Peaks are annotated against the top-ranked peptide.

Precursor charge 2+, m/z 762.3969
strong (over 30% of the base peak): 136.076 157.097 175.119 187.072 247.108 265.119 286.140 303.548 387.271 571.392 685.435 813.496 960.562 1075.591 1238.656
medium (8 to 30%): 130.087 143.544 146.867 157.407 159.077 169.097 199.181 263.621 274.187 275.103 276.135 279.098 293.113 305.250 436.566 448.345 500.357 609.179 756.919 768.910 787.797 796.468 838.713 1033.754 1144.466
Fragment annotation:
| m/z | ion |
|---|---|
| 1075.59 | y(9) |
| 136.08 | imm. Y |
| 685.44 | y(6) |
| 960.56 | y(8) |
| 175.12 | y(1) |
| 813.50 | y(7) |
| 157.10 | b(2) |
| 1238.66 | y(10) |
| 286.14 | b(3) |
| 387.27 | y(3) |
| 265.12 | int(EY-CO) |
| 187.07 | int(GE) |
| 571.39 | y(5) |
| 274.19 | y(2) |
| 500.36 | y(4) |
| 796.47 | y(7)-NH3 |
| 279.10 | int(YD) |
| 276.14 | int(FQ) |
| 159.08 | int(GE-CO) |
| 293.11 | int(EY) |
| 275.10 | int(EY-H2O) |
Candidates:
1) VGEYDFQNALIVR, 0.99
Mods: none
Theoretical neutral mass: 1522.7780 Da
Share of listed intensity explained: 77%
Bonds covered: 11 of 12
Source protein: Albumin (ALB, P35747)
Protein's organism: Equus caballus
Observed mass: 1522.779 Da
Peptide ends: one end was not made by the enzyme
Order not shown by the fragments: V1-G2

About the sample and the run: Origin (species): Equus caballus. Recorded for this sample: material: dentin. Enzyme: trypsin. MS instrument: Q Exactive HF.